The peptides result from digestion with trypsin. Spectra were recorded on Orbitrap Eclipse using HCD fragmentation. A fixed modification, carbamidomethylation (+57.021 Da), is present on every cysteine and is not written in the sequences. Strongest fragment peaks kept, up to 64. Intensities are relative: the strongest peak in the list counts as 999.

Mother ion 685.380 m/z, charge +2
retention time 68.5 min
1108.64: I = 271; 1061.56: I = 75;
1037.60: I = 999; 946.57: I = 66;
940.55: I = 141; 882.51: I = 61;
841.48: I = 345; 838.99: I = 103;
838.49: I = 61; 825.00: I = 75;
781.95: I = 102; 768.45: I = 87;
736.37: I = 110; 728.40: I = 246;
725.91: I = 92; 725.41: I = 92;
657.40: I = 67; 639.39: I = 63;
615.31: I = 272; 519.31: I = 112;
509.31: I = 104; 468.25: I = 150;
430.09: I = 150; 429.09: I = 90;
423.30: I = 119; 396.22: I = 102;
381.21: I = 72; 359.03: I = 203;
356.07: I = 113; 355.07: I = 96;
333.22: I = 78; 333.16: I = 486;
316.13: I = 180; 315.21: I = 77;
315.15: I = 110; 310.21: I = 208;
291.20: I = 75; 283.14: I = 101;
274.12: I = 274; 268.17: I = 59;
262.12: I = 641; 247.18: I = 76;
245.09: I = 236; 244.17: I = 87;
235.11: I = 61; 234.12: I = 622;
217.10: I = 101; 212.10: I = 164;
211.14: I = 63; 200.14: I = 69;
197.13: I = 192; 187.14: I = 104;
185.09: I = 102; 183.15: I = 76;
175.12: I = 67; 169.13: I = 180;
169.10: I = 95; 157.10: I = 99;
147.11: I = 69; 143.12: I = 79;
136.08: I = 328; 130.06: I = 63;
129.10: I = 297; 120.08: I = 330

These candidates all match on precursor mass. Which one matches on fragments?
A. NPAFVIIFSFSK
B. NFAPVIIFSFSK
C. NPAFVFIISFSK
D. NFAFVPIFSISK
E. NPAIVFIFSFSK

B - NFAPVIIFSFSK. Matching the b and y ions to the spectrum gives 9 for A, 12 for B, 7 for C, 6 for D and 8 for E.

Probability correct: 99%
Labelled peaks: immonium F = 120.08, y(1)-H2O = 129.10, y(1) = 147.11, int AP = 169.10, int PV-CO = 169.13, int PV = 197.13, int FS-H2O = 217.10, a(2) = 234.12, int FS = 235.11, b(2)-NH3 = 245.09, b(2) = 262.12, int APV = 268.17, int PVI = 310.21, b(3)-H2O = 315.15, b(3)-NH3 = 316.13, b(3) = 333.16, y(3) = 381.21, int PVII = 423.30, y(4) = 468.25, y(9)++ = 519.31, y(5) = 615.31, int PVIIFS = 657.40, y(6) = 728.40, y(7) = 841.48, y(8) = 940.55, y(9) = 1037.60, y(10) = 1108.64